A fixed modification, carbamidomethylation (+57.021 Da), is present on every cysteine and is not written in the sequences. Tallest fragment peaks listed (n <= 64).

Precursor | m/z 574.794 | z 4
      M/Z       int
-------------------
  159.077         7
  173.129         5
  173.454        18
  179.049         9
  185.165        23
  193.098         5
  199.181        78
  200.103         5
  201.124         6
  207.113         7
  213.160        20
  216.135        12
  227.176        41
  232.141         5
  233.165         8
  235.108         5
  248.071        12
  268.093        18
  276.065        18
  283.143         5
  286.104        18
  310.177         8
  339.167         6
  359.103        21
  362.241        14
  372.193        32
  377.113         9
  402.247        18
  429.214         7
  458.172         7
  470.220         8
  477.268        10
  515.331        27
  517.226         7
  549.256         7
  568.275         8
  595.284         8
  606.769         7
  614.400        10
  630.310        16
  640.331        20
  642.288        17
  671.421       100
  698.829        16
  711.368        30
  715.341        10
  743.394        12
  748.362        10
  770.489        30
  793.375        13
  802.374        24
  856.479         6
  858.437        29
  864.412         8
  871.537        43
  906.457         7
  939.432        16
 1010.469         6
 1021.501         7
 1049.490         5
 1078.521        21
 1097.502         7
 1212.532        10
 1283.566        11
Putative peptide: IIGDKTDLYAQGYFAYDSKK, 99%
Molecular formula: C106H158N24O33; Calculated mass: 2295.1423 Da; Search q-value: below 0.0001; From protein: Pyruvate synthase (nifJ, D5RDA3); Residues whose order the peaks leave open: G3-D7, Y9-Q11, S18-K20
Ions assigned:
a2	199.181
b2	227.176
y3	362.241
y4	477.268
y10-NH3^2	595.284
y11-H2O^2	630.310
y5	640.331
y6	711.368
b7	743.394
b8	856.479
y7	858.437
y8	1021.501
y9	1078.521
Likely also present: ILVLADSAHSFGSNYK (3+), giving y2 310.177, y5 568.275, y6 715.341, y7 802.374, y8 939.432, y9 1010.469, y10 1097.502, y11 1212.532, y12 1283.566

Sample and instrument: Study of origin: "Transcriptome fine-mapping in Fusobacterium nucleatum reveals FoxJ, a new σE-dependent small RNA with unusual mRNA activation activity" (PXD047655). Material from Fusobacterium nucleatum subsp. nucleatum ATCC 23726 was analysed. Sample conditions: strain: ATCC 23726; material: cells; genome: NZ_CP028109.1. The proteins were cleaved with trypsin. The measurements used Orbitrap Fusion as the mass spectrometer and HCD for fragmentation.